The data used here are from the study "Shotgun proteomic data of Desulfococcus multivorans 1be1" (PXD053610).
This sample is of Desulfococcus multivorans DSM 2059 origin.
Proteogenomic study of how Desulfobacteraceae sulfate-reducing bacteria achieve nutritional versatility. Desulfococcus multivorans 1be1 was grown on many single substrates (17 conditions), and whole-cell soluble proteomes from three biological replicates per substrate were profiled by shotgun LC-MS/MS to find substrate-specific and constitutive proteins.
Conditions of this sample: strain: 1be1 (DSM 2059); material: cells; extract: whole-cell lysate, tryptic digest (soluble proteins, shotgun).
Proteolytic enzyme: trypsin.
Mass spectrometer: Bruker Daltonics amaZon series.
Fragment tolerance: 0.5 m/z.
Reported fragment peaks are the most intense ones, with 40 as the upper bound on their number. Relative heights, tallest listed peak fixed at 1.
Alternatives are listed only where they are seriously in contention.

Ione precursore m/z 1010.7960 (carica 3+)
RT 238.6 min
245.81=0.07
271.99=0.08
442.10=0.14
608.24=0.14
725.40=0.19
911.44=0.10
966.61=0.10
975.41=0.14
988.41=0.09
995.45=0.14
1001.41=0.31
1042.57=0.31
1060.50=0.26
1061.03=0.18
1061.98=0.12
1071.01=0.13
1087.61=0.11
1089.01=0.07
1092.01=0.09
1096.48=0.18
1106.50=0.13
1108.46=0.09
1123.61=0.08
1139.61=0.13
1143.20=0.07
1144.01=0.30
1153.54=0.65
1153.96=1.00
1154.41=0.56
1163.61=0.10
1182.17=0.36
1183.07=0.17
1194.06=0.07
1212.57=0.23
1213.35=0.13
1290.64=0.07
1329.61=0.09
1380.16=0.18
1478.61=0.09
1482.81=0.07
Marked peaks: 271.99 y2, 442.10 y4, 608.24 b5, 725.40 y7, 911.44 y8, 1042.57 y9, 1060.50 b19^2, 1089.01 y20-H2O^2, 1153.96 b20^2, 1163.61 y21^2, 1182.17 b21^2, 1380.16 b25^2
Suggested sequence: YEAMIPMAAEFGADFC(cam)ALMWGPEGLPR [90%]
Chemical formula: C137H200N32O38S4; Calculated mass: 3029.3584 Da; Precursor mass error: +2.6 ppm; Explained intensity: 39%; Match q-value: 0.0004; Organism: Desulfococcus multivorans; Neutral mass: 3029.366 Da; Order not shown by the fragments: Y1-I5, M7-L18, P22-E23, G24-L25, P26-R27